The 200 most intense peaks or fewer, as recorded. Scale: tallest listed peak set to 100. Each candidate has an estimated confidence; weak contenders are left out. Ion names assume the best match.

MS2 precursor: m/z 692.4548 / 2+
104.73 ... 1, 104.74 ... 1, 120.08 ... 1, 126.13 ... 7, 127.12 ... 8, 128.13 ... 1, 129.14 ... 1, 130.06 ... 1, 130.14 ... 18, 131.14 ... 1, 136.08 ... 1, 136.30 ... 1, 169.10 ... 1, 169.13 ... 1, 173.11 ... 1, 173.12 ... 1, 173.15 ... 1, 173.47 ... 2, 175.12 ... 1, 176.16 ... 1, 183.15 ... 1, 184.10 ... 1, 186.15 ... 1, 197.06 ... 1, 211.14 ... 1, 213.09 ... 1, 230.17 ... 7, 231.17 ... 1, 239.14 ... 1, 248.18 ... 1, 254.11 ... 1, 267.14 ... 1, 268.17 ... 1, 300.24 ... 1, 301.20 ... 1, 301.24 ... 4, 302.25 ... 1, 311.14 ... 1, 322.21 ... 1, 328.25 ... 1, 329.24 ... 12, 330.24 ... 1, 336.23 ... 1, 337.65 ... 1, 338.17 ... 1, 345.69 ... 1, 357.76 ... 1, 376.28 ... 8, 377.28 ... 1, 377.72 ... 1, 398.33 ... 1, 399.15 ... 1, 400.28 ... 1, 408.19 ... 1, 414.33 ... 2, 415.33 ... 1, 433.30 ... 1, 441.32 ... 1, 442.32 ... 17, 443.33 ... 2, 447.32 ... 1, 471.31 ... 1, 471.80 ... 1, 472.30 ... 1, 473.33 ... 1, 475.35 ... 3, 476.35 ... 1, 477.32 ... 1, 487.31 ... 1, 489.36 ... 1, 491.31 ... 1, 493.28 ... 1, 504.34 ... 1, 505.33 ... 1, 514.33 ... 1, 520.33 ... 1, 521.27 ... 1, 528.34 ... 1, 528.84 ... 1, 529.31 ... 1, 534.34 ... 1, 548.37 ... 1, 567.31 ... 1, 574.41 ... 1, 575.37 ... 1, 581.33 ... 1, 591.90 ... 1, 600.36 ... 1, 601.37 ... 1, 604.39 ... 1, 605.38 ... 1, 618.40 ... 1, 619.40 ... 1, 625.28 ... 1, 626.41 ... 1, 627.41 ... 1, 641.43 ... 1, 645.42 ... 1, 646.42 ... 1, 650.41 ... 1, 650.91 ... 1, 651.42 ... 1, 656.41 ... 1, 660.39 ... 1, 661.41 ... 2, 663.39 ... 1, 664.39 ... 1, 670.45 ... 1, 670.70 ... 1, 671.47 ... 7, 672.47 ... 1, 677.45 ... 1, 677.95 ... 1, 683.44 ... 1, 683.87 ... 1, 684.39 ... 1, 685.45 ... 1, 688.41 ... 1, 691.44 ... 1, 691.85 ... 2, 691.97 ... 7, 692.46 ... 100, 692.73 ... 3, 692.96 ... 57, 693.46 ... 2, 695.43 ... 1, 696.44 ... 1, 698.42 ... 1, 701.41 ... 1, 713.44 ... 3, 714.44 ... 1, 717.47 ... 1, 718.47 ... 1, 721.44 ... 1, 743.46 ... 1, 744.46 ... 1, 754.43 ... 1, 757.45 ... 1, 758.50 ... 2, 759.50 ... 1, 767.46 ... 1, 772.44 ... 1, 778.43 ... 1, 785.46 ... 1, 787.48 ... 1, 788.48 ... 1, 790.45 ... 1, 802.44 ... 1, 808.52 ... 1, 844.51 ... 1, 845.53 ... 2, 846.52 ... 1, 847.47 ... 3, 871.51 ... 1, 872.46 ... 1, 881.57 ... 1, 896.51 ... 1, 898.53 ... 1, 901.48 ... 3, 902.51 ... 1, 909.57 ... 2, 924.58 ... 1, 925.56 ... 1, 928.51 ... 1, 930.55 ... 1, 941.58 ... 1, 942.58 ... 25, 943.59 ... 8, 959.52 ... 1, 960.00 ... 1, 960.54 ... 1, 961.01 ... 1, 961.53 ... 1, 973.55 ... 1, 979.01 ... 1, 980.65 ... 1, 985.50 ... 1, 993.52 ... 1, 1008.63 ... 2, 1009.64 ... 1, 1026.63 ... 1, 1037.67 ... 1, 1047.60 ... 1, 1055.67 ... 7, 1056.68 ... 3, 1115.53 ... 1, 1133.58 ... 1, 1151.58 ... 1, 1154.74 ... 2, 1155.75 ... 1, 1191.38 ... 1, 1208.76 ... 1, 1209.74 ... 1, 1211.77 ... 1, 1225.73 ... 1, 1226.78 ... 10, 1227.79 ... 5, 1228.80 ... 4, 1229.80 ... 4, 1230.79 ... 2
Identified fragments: y1 at 376.28 | y2 at 475.35 | y3 at 574.41 | y4 at 671.47 | y4++ at 336.23 | y5 at 758.50 | y6 at 845.53 | y7 at 942.58 | y7++ at 471.80 | y8 at 1055.67 | y8++ at 528.34 | b1 at 329.24 | b2 at 442.32 | b4 at 626.41 | b5 at 713.44 | b7 at 909.57 | b8 at 1008.63 | y7-H2O at 924.58 | y7-NH3 at 925.56 | y8-H2O at 1037.67 | b5-H2O at 695.43 | a1 at 301.24 | a2 at 414.33 | a5 at 685.45 | a7 at 881.57 | p-H2O++ at 683.44 | p++ at 692.46 | LP-CO internal at 183.15 | LP internal at 211.14 | whole tag at 230.17 | reporter ion at 126.13 | reporter ion at 127.12 | reporter ion at 128.13 | reporter ion at 129.14 | reporter ion at 130.14 | reporter ion at 131.14 | whole tag iso1 at 231.17 | a1 iso1 at 302.25 | b1 iso1 at 330.24 | y1 iso1 at 377.28 | a2 iso1 at 415.33 | b2 iso1 at 443.33 | y7++ iso1 at 472.30 | y2 iso1 at 476.35 | y8++ iso1 at 528.84 | y4 iso1 at 672.47 | p++ iso1 at 692.96 | p++ iso2 at 693.46 | b5 iso1 at 714.44 | y5 iso1 at 759.50 | y7 iso1 at 943.59 | b8 iso1 at 1009.64 | y8 iso1 at 1056.68
Rank 1: [TMT6plex]-VLPSSPVVK[TMT6plex]
Estimated confidence: firm, 99%
Chemical formula: C59[13C]8H116N12[15N]2O16; Theoretical neutral mass: 1382.8903 Da; Precursor error: +3.4 ppm; Intensity explained: 76%; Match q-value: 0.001; Measured neutral mass: 1382.895 Da; Residues whose order the peaks leave open: none

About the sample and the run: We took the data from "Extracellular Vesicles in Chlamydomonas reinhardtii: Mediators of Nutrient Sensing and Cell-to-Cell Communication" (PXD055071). The specimen is from Chlamydomonas reinhardtii. Experimental condition: material: extracellular vesicles from culture medium. Peptides were produced with trypsin as the protease. The spectra come from Orbitrap Fusion, and fragmentation was by HCD.